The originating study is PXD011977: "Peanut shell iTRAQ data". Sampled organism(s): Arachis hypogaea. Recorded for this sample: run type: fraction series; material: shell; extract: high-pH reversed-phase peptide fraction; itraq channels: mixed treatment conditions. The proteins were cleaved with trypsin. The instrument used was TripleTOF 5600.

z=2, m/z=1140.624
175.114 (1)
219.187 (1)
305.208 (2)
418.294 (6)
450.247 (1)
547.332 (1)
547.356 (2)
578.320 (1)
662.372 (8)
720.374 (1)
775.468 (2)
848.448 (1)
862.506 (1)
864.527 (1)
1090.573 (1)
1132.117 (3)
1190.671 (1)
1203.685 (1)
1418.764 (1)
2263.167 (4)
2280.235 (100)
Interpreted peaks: y3 = 450.247; y6 = 720.374; y7 = 848.448; b1 = 418.294; b2 = 547.332; b3 = 662.372; b8 = 1190.671
Best hit: [+304.2054]-IEDLSSQLQNQAAQQFR, probability 0.90
Modifications: an iTRAQ 8-plex tag on the N-terminus
Molecular formula: C90[13C]7H158N29[15N]O33
Theoretical neutral mass: 2279.1813 Da
Matched intensity: 14%
Backbone bonds with an ion: 7 of 16
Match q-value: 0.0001
Observed mass: 2279.233 Da
Order taken from the database: L4-L8, Q9-N10, A12-Q14, Q15-R17